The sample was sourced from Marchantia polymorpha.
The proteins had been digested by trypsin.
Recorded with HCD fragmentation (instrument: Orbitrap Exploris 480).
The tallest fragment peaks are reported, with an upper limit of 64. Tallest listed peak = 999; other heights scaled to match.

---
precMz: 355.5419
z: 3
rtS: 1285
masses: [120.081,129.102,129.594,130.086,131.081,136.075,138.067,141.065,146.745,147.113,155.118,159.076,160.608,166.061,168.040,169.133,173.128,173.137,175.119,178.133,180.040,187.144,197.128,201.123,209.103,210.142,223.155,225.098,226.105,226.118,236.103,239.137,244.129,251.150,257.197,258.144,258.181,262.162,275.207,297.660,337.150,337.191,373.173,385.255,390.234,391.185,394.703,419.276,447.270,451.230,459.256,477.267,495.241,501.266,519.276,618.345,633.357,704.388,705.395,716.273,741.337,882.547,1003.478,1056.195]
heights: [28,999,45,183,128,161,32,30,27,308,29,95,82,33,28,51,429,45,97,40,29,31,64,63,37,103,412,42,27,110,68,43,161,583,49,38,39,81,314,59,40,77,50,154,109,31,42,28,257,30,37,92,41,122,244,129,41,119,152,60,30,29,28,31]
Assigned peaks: 147.113 (y1); 275.207 (y2); 390.234 (y3); 519.276 (y4); 618.345 (y5); 251.150 (b2); 447.270 (b4); 129.102 (y1-H2O); 130.086 (y1-NH3); 257.197 (y2-H2O); 258.181 (y2-NH3); 129.594 (y2-NH3++); 501.266 (y4-H2O); 223.155 (a2); 419.276 (a4); 373.173 (internal EDK)
Candidate sequences: {"HIPVVEDKK": "99%"}
Modified residues: none; Calculated monoisotopic mass: 1063.6026 Da; Share of listed intensity explained: 54%; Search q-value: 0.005; Protein match: CBS domain-containing protein (AXG93_4751s1240, A0A176VE52); Residues: 157-165; Neutral mass: 1063.604 Da; Order taken from the database: H1-I2, P3-V4